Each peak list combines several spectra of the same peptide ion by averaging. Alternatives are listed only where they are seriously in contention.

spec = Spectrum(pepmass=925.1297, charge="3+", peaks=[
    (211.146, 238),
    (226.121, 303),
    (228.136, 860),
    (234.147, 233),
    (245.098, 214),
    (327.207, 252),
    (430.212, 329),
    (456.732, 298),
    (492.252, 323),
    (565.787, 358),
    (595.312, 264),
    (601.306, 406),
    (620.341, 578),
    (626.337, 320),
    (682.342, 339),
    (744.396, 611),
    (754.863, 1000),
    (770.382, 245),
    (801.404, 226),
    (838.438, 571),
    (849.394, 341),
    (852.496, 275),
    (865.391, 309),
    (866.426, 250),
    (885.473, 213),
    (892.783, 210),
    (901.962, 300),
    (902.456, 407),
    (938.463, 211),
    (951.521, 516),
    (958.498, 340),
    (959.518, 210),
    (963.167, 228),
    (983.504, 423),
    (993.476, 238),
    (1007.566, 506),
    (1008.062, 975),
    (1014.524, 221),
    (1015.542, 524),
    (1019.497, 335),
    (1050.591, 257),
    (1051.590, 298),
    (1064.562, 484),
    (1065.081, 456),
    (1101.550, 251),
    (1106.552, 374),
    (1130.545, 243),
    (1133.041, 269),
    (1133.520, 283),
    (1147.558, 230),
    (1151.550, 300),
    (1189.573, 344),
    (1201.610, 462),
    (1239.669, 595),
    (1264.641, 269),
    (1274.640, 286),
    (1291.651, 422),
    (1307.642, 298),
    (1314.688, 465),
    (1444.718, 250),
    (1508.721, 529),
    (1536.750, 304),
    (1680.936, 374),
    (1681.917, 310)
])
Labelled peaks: 744.396 = y6, 1019.497 = y9, 1147.558 = y10, 866.426 = y15^2, 901.962 = y16^2, 958.498 = y17^2, 1064.562 = y19^2, 1130.545 = y10-NH3, 801.404 = y14-NH3^2, 902.456 = y16^2 iso1, 1065.081 = y19^2 iso1
Best candidate: DMQGN(deam)VVLLALDEVKQGSMPEDQKK [90%]
Molecular formula: C117H197N31O42S2 | Theoretical neutral mass: 2772.3674 Da | Backbone bonds with an ion: 7 of 24

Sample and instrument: The sample analysed here came from Escherichia coli. Fragmented by HCD.